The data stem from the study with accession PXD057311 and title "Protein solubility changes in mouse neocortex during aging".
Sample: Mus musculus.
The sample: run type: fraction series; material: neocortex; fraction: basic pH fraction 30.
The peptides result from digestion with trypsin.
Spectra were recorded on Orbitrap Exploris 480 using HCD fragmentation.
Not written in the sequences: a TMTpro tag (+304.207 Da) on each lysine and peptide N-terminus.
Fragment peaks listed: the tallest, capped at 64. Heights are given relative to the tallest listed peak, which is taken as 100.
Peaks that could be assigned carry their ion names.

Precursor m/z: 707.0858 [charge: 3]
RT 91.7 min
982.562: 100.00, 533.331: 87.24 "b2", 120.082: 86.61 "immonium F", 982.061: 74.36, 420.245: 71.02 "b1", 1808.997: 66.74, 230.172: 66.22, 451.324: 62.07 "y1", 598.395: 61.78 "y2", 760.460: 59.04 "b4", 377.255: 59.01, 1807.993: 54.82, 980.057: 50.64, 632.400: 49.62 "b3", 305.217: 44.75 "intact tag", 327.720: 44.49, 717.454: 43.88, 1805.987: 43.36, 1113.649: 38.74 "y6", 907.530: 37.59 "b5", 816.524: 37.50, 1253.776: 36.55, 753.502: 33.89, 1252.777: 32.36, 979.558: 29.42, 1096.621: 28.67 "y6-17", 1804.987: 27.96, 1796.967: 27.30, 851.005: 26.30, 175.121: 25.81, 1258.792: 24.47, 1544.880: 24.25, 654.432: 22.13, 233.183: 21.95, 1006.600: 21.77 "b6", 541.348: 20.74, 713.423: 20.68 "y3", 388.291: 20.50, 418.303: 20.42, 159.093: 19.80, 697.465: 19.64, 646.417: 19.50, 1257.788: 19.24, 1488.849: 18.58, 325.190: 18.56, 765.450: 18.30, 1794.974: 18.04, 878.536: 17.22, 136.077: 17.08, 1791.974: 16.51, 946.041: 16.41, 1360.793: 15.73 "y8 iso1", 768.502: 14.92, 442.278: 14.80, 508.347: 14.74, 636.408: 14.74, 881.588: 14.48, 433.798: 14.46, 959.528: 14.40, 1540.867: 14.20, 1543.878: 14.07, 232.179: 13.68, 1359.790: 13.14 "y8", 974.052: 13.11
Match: DIVQFVPFRDFK
Probability: 99%
PTMs: only the fixed ones
Chemical formula: C89[13C]14H157N19[15N]4O24
Monoisotopic mass: 2118.2123 Da
Precursor error: +11.0 ppm
Matched intensity: 33%
Bonds covered: 9 of 11